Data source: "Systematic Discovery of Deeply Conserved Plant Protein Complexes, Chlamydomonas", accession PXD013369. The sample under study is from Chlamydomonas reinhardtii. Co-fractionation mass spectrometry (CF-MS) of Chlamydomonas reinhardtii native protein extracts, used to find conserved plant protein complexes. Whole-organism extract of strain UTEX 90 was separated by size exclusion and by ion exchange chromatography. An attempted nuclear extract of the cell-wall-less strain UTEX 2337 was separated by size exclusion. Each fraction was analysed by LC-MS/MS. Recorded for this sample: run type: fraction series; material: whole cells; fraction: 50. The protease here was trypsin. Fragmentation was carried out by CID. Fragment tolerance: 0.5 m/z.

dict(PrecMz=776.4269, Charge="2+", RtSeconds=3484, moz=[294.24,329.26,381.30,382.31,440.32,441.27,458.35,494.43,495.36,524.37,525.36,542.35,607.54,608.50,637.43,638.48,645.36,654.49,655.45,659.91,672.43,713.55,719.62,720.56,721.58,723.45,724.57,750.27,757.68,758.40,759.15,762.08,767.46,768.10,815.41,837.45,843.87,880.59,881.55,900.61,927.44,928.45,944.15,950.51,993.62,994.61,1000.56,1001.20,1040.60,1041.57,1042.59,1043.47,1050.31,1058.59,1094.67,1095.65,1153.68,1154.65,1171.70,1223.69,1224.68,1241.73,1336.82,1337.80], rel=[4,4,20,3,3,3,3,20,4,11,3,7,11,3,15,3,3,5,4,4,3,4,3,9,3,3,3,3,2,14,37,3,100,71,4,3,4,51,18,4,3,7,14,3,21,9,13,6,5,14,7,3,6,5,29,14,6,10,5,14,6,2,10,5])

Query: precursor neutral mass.
First m/z − 1.00728, then × 2: 1550.839 Da.

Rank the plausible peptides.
{"QSLETIC(+57.02)LLLSFK": "99%"}

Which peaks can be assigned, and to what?
* 294.24 = y2
* 329.26 = b3
* 381.30 = y3
* 382.31 = y3 13C
* 440.32 = b4-H2O
* 441.27 = b4-NH3
* 458.35 = b4
* 494.43 = y4
* 495.36 = y4 13C
* 542.35 = b5-NH3
* 607.54 = y5
* 608.50 = y5 13C
* 654.49 = b6-H2O
* 672.43 = b6
* 720.56 = y6
* 721.58 = y6 13C
* 767.46 = p-H2O^2
* 815.41 = b7-NH3
* 880.59 = y7
* 881.55 = y7 13C
* 928.45 = b8-NH3
* 993.62 = y8
* 994.61 = y8 13C
* 1040.60 = b9-H2O
* 1041.57 = b9-NH3
* 1042.59 = b9-NH3 13C
* 1058.59 = b9
* 1094.67 = y9
* 1095.65 = y9 13C
* 1153.68 = b10-H2O
* 1154.65 = b10-NH3
* 1171.70 = b10
* 1223.69 = y10
* 1224.68 = y10 13C
* 1241.73 = b11-NH3
* 1336.82 = y11
* 1337.80 = y11 13C

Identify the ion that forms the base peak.
The ion p-H2O^2 gives the peak at m/z 767.46; it corresponds to the whole peptide after loss of water.

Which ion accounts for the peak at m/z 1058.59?
Ion: b9. m/z: 1058.59. Corresponds to the first 9 residues (QSLETICLL), charge 1+.